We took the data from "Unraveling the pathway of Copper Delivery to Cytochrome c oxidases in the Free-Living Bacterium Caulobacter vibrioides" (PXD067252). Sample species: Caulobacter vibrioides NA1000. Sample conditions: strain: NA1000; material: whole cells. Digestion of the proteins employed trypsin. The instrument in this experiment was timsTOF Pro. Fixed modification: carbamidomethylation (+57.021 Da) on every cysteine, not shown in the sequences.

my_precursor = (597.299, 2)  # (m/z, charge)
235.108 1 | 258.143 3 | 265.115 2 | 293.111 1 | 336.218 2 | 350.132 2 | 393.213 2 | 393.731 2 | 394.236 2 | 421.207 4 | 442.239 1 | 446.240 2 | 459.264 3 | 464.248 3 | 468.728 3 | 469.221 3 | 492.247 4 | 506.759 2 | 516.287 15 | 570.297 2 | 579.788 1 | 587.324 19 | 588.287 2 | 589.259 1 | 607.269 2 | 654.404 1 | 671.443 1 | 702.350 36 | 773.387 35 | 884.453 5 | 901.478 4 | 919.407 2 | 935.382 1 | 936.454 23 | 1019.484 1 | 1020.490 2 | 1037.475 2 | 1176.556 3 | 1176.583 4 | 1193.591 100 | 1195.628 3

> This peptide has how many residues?
Residues: 12.

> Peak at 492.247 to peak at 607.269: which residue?
The difference is 115.022, which corresponds to aspartate (D), residue mass 115.027.

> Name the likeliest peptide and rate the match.
  SGIYADAGGQVR, very high

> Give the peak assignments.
[(235.108, "int YA"), (258.143, "b3"), (350.132, "int YAD"), (393.213, "a4"), (421.207, "b4"), (442.239, "y4-NH3"), (459.264, "y4"), (464.248, "a5"), (468.728, "y9++"), (492.247, "b5"), (516.287, "y5"), (570.297, "y6-NH3"), (587.324, "y6"), (588.287, "precursor-H2O++"), (589.259, "b6-H2O"), (607.269, "b6"), (702.350, "y7"), (773.387, "y8"), (936.454, "y9"), (1019.484, "b11"), (1193.591, "precursor")]

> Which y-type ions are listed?
y4, y5, y6, y7, y8 and y9.

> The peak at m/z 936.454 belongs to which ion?
m/z: 936.454 | Ion: y9 | Description: the last 9 residues (YADAGGQVR), charge 1+

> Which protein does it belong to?
Stalk cross-band protein StpB (stpB, A0A0H3CAY8), residues 374 to 385.